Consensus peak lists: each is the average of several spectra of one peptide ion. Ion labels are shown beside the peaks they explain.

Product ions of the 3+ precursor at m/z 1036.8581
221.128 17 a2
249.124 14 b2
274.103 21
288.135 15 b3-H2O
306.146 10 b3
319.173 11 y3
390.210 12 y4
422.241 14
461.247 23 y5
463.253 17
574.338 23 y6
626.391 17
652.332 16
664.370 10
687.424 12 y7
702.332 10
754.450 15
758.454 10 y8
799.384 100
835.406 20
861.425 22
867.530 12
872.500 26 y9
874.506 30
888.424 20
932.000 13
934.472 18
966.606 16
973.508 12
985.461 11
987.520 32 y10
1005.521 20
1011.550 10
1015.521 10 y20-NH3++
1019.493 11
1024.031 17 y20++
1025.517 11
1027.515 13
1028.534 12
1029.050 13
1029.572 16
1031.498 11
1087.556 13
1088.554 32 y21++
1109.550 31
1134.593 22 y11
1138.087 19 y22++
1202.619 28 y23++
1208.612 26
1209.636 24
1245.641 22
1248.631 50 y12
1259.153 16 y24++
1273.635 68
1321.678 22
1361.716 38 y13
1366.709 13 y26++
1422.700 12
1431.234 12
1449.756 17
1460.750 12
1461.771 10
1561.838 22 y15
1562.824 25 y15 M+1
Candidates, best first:
1) FTGANTLEVEGENGKTVINFDNAIIAAGSR [99%]
Mods: none | Bond coverage: 20 of 29 | Residues the ladder does not order: F1-T2, N5-T6, G11-K15, T16-V17, G28-R30

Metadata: Organism: Escherichia coli. Fragmentation mode: HCD.